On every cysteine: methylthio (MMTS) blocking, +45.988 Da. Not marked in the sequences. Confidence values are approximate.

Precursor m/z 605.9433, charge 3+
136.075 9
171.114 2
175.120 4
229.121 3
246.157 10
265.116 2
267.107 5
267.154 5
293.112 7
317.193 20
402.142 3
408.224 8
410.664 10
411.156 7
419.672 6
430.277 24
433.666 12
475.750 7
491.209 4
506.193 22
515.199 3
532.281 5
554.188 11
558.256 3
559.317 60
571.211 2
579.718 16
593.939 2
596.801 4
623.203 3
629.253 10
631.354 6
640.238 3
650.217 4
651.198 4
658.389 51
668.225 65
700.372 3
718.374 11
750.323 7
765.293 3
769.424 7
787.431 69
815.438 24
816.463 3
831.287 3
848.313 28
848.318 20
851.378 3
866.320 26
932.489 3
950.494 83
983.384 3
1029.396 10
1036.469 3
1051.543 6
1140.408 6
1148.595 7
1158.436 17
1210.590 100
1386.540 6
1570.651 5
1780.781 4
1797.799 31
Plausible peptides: {"HEDGDNPTYEVELAAR": "firm"}
Modified residues: none; Elemental formula: C76H114N22O30; Theoretical neutral mass: 1814.8071 Da; Error: +0.5 ppm; Matched intensity: 69%; Species: Trypanosoma brucei; Residues the ladder does not order: H1-E2, D3-D5
Ion assignments: {"immonium Y": 136.075, "y1": 175.120, "internal-EV": 229.121, "y2": 246.157, "internal-TY": 265.116, "b2": 267.107, "internal-YE": 293.112, "y3": 317.193, "y4": 430.277, "b8++": 433.666, "y8++": 475.750, "internal-PTYE": 491.209, "b9-H2O++": 506.193, "b9++": 515.199, "b5": 554.188, "y5": 559.317, "b10-NH3++": 571.211, "b10++": 579.718, "b11++": 629.253, "a6": 640.238, "b6-H2O": 650.217, "b6-NH3": 651.198, "y6": 658.389, "b6": 668.225, "b13++": 750.323, "b7": 765.293, "y7-H2O": 769.424, "y7": 787.431, "b8-H2O": 848.318, "b8": 866.320, "y8-H2O": 932.489, "y8": 950.494, "b9": 1029.396, "y9": 1051.543, "b10-H2O": 1140.408, "y10": 1148.595, "b10": 1158.436, "b12": 1386.540, "b14": 1570.651}

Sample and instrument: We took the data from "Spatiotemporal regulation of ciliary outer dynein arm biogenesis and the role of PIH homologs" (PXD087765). The sample is from Trypanosoma brucei. The study examines how PIH proteins, acting as cytoplasmic assembly factors, contribute to outer dynein arm assembly in Trypanosoma brucei. Proximity labelling (BioID) of four PIH proteins was performed, and cytosolic outer dynein arm complexes were pulled down via YFP-tagged intermediate chain IC1 from wild-type and PIH1D1 RNAi-depleted cells (72 h induction) to identify interactors. Conditions of this sample: genotype: PIH1D1 RNAi knockdown. The peptides result from digestion with trypsin. Note that the instrument was TripleTOF 5600.